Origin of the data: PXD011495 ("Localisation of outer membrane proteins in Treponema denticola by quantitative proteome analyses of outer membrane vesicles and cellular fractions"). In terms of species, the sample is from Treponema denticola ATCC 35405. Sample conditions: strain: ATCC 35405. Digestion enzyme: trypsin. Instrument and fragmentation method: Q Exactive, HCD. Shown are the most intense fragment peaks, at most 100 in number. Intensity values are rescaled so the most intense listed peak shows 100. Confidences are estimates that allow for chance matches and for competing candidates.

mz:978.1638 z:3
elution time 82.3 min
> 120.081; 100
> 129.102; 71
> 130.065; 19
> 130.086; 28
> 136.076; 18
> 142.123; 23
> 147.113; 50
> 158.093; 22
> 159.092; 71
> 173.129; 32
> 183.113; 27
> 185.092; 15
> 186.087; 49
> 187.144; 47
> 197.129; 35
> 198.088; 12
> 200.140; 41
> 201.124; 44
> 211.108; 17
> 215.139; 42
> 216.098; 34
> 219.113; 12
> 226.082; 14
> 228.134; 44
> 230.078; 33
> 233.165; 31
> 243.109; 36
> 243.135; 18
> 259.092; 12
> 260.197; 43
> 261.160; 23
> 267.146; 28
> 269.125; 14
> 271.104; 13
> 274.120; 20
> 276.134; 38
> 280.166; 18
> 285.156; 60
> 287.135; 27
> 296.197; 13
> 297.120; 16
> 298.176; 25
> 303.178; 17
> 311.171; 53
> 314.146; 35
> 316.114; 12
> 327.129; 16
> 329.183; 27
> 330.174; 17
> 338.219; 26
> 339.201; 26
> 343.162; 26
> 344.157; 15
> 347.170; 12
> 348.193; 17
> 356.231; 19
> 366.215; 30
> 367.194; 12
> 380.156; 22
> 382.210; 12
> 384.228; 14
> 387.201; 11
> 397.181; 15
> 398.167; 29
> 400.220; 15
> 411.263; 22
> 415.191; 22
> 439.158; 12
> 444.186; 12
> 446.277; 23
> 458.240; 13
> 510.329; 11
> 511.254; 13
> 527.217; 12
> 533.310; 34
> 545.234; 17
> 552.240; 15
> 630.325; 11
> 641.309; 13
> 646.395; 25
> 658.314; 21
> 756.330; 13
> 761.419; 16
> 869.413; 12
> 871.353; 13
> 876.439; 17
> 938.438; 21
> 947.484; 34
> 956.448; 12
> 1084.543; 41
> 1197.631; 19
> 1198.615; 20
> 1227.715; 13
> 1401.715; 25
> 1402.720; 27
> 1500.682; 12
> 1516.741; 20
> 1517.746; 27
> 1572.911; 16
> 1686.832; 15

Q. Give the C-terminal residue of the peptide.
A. It is lysine (K).

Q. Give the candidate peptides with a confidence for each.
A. ITNAGAFISLEEGIDGFLHADDISWIK - 99%

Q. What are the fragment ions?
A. 120.08 immonium F | 159.09 immonium W | 129.10 y1-18 | 311.17 b3-18 | 147.11 y1 | 187.14 a2 | 260.20 y2 | 215.14 b2 | 1084.54 y9 | 276.13 int GAF | 243.11 int NAG | 197.13 b2-18 | 314.15 int NAGA | 533.31 y4 | 947.48 y8 | 130.09 y1-17 | 287.14 int TNA | 1402.72 y12 M+1 | 329.18 b3 | 1517.75 y13 M+1 | 343.16 int GIDG | 646.40 y5 | 1401.72 y12 | 446.28 y3 | 658.31 b7-17 | 1516.74 y13 | 1197.63 y10 | 348.19 int FIS | 876.44 y7 | 761.42 y6 | 400.22 b4 | 344.16 int TNAG | 269.13 int TNA-18 | 511.25 b6-17 | 439.16 int HADD | 316.11 int EEG | 382.21 b4-18 | 347.17 int AGAF | 387.20 int ISW

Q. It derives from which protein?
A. Cytidylate kinase (cmk, Q73KY7), residues 625 to 651.

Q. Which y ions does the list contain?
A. y1, y2, y3, y4, y5, y6, y7, y8, y9, y10, y12 and y13.

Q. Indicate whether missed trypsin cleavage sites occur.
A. No, none.

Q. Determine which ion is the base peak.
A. m/z 120.081 is due to immonium F, that is, the immonium ion of phenylalanine.